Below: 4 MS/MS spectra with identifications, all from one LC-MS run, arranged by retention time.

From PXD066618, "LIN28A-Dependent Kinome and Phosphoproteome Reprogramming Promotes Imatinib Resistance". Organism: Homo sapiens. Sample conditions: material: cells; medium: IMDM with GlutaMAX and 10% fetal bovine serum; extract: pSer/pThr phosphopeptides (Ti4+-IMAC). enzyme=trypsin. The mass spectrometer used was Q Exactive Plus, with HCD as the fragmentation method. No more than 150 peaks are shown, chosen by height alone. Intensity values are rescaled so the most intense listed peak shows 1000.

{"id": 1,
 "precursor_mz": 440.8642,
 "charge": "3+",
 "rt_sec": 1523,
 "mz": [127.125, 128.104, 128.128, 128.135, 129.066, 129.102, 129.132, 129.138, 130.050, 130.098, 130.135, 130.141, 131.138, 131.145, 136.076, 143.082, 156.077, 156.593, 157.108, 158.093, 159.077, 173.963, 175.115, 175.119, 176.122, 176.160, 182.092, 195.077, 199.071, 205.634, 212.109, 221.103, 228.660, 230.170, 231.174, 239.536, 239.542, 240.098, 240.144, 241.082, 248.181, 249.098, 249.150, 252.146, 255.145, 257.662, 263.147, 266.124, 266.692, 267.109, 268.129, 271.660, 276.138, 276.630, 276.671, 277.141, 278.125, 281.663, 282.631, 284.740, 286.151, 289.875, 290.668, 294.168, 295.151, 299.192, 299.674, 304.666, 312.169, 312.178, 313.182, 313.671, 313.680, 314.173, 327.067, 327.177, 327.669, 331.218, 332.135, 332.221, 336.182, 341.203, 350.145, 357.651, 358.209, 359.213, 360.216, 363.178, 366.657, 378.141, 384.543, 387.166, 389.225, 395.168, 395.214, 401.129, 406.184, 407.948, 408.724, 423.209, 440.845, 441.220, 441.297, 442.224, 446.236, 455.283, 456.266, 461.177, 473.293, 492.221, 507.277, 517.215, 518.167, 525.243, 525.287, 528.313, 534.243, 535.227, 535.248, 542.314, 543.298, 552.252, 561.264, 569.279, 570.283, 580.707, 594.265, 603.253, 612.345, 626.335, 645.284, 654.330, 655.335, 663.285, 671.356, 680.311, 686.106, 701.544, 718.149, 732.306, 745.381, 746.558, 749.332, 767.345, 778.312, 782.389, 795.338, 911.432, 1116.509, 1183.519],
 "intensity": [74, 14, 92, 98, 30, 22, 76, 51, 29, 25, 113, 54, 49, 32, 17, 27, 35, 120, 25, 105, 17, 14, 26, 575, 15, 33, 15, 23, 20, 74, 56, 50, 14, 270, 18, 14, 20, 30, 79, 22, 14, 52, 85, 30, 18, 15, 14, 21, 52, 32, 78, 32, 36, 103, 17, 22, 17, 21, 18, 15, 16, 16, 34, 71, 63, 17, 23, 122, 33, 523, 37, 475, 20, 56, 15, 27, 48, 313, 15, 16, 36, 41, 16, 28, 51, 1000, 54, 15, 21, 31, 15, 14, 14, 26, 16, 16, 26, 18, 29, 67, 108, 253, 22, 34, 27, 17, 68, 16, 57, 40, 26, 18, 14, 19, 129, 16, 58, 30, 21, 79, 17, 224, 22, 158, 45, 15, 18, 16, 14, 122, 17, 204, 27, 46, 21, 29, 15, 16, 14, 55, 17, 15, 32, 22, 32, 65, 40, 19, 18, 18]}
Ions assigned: y1 = 175.12 | y2 = 312.18 | y2^2 = 156.59 | y4 = 569.28 | b1 = 359.21 | b2 = 456.27 | y1-H2O = 157.11 | y1-NH3 = 158.09 | y2-H2O = 294.17 | y2-NH3 = 295.15 | y3-H2O = 423.21 | y3-H2O^2 = 212.11 | y4-NH3 = 552.25 | y4-H2O^2 = 276.14 | y4-NH3^2 = 276.63 | y5-H2O = 680.31 | y6-H3PO4 = 767.35 | b3-H3PO4 = 525.29 | b4-H3PO4 = 654.33 | b5-H3PO4 = 782.39 | b6-H3PO4 = 911.43 | a1 = 331.22 | EH-H2O internal = 249.10 | EH internal = 267.11 | QEH internal = 395.17 | whole tag = 230.17 | reporter ion = 127.13 | reporter ion = 128.13 | reporter ion = 128.14 | reporter ion = 129.13 | reporter ion = 129.14 | reporter ion = 130.14 | reporter ion = 130.14 | reporter ion = 131.14 | reporter ion = 131.15 | y1 13C = 176.12 | whole tag 13C = 231.17 | y2 13C = 313.18 | a1 13C = 332.22 | b1 13C = 360.22 | y4 13C = 570.28 | b4-H3PO4 13C = 655.34
Assignment: [TMT6plex]-EPS[Phospho]EQEHR - 99%
Elemental formula: C48[13C]4H83N15[15N]O22P | Calculated mass: 1319.5710 Da | Error: -0.2 ppm | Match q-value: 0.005 | Neutral mass: 1319.571 Da

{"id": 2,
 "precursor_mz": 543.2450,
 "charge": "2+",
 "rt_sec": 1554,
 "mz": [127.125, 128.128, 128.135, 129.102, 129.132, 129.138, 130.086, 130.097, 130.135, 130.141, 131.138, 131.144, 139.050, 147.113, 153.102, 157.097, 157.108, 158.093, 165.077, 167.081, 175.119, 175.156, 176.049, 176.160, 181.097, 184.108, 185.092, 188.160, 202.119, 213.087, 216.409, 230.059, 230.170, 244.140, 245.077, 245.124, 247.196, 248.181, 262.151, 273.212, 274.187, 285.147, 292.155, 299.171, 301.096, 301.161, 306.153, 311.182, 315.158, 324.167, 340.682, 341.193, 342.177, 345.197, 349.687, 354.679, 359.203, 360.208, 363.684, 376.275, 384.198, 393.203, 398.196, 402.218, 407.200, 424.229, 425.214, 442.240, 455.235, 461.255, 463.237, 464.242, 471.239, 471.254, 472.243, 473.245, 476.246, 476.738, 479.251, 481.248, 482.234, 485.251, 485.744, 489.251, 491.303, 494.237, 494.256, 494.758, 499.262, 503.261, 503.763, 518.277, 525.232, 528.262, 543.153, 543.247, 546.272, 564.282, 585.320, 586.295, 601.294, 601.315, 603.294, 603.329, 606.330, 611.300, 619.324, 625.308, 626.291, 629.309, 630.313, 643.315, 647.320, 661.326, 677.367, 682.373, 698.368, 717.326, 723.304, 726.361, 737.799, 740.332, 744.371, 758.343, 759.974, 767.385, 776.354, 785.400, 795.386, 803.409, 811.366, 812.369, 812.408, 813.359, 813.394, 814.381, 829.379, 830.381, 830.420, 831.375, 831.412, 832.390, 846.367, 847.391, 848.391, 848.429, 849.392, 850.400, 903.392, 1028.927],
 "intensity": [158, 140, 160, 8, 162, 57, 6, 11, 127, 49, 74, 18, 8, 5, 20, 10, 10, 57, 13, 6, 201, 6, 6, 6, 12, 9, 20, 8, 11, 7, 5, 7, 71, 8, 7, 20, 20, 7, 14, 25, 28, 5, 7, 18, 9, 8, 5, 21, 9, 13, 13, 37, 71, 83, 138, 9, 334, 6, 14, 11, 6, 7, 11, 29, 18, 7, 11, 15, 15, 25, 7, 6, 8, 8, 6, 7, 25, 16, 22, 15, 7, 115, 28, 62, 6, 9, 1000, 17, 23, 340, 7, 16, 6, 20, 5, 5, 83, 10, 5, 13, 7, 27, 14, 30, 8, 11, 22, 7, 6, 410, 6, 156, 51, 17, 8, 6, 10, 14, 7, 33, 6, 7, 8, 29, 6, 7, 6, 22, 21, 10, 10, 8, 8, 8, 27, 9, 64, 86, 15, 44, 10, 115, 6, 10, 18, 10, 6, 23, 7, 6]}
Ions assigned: y1 = 175.12 | y2 = 262.15 | y3 = 359.20 | b1 = 345.20 | b2 = 402.22 | b3 = 489.25 | b4 = 546.27 | y1-H2O = 157.11 | y1-NH3 = 158.09 | y2-H2O = 244.14 | y2-NH3 = 245.12 | y3-H2O = 341.19 | y3-NH3 = 342.18 | y4-H3PO4 = 442.24 | y5-H3PO4 = 499.26 | y6-H3PO4 = 586.30 | y7-H3PO4 = 643.32 | b3-H2O = 471.24 | b4-H2O = 528.26 | b5-H3PO4 = 629.31 | b6-H3PO4 = 726.36 | b7-H3PO4 = 813.39 | a3 = 461.26 | a4 = 518.28 | prec-H3PO4^2 = 494.26 | prec^2 = 543.25 | PS-CO internal = 157.10 | PS-H2O internal = 167.08 | PS internal = 185.09 | whole tag = 230.17 | reporter ion = 127.13 | reporter ion = 128.13 | reporter ion = 128.14 | reporter ion = 129.13 | reporter ion = 129.14 | reporter ion = 130.14 | reporter ion = 130.14 | reporter ion = 131.14 | reporter ion = 131.14 | y3 13C = 360.21 | prec-H3PO4^2 13C = 494.76 | b5-H3PO4 13C = 630.31
Assignment: [TMT6plex]-DGSGT[Phospho]PSR - 99%
Elemental formula: C37[13C]4H70N12[15N]O19P | Calculated mass: 1084.4753 Da | Error: +0.1 ppm | Neutral mass: 1084.475 Da

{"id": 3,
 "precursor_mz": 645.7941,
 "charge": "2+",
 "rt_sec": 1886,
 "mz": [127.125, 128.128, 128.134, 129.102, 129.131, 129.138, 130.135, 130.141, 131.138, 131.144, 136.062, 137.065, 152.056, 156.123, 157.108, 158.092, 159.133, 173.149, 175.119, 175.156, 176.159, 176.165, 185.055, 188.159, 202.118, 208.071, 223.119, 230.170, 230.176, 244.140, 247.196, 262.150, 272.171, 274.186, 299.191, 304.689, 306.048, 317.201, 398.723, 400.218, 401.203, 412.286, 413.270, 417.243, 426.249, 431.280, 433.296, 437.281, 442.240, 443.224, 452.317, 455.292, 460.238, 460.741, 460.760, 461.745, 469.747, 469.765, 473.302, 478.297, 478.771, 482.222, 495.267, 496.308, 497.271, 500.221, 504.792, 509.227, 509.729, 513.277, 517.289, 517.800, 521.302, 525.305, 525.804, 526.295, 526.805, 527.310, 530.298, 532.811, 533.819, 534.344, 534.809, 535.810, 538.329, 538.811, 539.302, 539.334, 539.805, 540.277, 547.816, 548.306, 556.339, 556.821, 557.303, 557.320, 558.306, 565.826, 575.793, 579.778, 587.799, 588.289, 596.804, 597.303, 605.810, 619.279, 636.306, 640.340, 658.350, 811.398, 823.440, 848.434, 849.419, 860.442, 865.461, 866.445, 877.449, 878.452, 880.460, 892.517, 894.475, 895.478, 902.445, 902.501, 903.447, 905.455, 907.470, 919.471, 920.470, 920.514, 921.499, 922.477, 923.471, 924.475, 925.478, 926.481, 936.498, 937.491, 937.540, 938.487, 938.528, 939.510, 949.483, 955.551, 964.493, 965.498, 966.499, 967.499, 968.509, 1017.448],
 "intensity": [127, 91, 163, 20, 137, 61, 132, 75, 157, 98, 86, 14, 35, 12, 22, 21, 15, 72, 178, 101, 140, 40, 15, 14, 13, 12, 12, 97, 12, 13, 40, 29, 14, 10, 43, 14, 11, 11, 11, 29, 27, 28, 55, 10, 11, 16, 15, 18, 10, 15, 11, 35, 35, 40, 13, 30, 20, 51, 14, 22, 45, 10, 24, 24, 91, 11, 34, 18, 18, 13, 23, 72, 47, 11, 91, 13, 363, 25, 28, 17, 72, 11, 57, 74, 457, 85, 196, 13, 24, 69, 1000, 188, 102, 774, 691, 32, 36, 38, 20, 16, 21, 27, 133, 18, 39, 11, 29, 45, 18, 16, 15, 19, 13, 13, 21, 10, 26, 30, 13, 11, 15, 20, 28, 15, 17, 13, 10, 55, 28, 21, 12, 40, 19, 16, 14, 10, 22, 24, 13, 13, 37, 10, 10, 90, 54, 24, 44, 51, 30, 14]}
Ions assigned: y1 = 175.12 | y2 = 262.15 | y5 = 557.30 | y1-H2O = 157.11 | y1-NH3 = 158.09 | y2-H2O = 244.14 | y4-H2O = 442.24 | y4-NH3 = 443.22 | y5-H2O = 539.30 | y5-NH3 = 540.28 | y6-H3PO4 = 640.34 | y7-H3PO4^2 = 398.72 | b2-H3PO4 = 455.29 | b3-H3PO4 = 636.31 | prec-H3PO4^2 = 596.80 | whole tag = 230.17 | reporter ion = 127.13 | reporter ion = 128.13 | reporter ion = 128.13 | reporter ion = 129.13 | reporter ion = 129.14 | reporter ion = 130.14 | reporter ion = 130.14 | reporter ion = 131.14 | reporter ion = 131.14 | y5 13C = 558.31 | prec-H3PO4^2 13C = 597.30
Assignment: [TMT6plex]-S[Phospho]RT[Phospho]PPTSR - 98%
Elemental formula: C44[13C]4H86N15[15N]O21P2 | Calculated mass: 1289.5733 Da | Error: +0.3 ppm | Neutral mass: 1289.574 Da

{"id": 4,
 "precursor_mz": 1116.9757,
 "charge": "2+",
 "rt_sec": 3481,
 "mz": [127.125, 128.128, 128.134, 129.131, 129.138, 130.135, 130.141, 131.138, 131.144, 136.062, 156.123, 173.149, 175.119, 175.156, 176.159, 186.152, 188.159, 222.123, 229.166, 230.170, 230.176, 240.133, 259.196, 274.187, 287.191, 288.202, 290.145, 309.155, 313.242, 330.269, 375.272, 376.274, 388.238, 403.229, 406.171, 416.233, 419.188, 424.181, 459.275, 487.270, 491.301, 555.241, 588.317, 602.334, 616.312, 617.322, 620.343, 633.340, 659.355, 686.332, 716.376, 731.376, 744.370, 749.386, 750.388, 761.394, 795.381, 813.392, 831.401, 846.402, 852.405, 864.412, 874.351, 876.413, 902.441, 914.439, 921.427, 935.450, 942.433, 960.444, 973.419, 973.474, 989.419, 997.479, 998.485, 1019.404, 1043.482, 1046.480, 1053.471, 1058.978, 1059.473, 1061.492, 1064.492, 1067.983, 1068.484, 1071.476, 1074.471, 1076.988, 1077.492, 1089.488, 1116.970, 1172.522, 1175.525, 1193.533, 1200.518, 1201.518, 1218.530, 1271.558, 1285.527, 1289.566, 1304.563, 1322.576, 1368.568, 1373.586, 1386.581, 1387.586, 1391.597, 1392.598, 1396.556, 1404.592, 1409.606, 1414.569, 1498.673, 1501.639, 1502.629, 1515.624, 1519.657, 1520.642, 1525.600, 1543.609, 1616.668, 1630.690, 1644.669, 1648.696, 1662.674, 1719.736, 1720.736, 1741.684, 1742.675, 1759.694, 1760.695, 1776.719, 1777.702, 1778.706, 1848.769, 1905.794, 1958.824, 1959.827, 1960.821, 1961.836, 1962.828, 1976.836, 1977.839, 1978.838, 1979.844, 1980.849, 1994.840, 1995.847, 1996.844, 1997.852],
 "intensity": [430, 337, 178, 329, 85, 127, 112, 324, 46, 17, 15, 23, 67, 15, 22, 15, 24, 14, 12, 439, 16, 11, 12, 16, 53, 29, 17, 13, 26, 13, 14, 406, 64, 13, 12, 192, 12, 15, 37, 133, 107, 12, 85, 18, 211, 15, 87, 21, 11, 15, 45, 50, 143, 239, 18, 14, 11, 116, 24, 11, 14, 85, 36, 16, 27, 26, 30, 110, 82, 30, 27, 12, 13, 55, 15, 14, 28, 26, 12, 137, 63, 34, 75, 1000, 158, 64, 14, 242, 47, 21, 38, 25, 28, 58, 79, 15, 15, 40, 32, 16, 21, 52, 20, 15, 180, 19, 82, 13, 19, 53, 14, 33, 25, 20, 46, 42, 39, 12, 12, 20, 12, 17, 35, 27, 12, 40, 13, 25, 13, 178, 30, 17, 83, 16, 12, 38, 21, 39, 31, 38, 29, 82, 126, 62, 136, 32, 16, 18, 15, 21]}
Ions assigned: y1 = 376.27 | y2 = 491.30 | y3 = 620.34 | y4 = 749.39 | y5 = 864.41 | y6 = 935.45 | y7 = 1064.49 | y8 = 1193.53 | y9 = 1322.58 | b1 = 287.19 | b2 = 416.23 | b3 = 487.27 | b4 = 616.31 | b5 = 744.37 | y3-H2O = 602.33 | y4-H2O = 731.38 | y5-H2O = 846.40 | y7-H2O = 1046.48 | y8-H2O = 1175.53 | y9-H2O = 1304.56 | y10-H3PO4 = 1391.60 | y11-H3PO4 = 1519.66 | y12-H3PO4 = 1648.70 | y13-H3PO4 = 1719.74 | y14-H3PO4 = 1848.77 | b6-H3PO4 = 813.39 | b7-H3PO4 = 942.43 | b8-H3PO4 = 1071.48 | b9-H3PO4 = 1200.52 | b10-H3PO4 = 1271.56 | b11-H3PO4 = 1386.58 | b12-H3PO4 = 1515.62 | b13-H3PO4 = 1644.67 | b14-H3PO4 = 1759.69 | a1 = 259.20 | a2 = 388.24 | a3 = 459.28 | a4 = 588.32 | a5 = 716.38 | prec-H3PO4^2 = 1067.98 | prec^2 = 1116.97 | whole tag = 230.17 | reporter ion = 127.13 | reporter ion = 128.13 | reporter ion = 128.13 | reporter ion = 129.13 | reporter ion = 129.14 | reporter ion = 130.14 | reporter ion = 130.14 | reporter ion = 131.14 | reporter ion = 131.14 | y4 13C = 750.39 | prec-H3PO4^2 13C = 1068.48 | b9-H3PO4 13C = 1201.52 | b11-H3PO4 13C = 1387.59 | y10-H3PO4 13C = 1392.60 | y13-H3PO4 13C = 1720.74 | b14-H3PO4 13C = 1760.70
Assignment: [TMT6plex]-GEAEQS[Phospho]EEEADEEDK[TMT6plex] - 99%
Elemental formula: C81[13C]8H140N19[15N]2O43P | Calculated mass: 2231.9361 Da | Error: +0.4 ppm | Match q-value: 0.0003 | Neutral mass: 2231.937 Da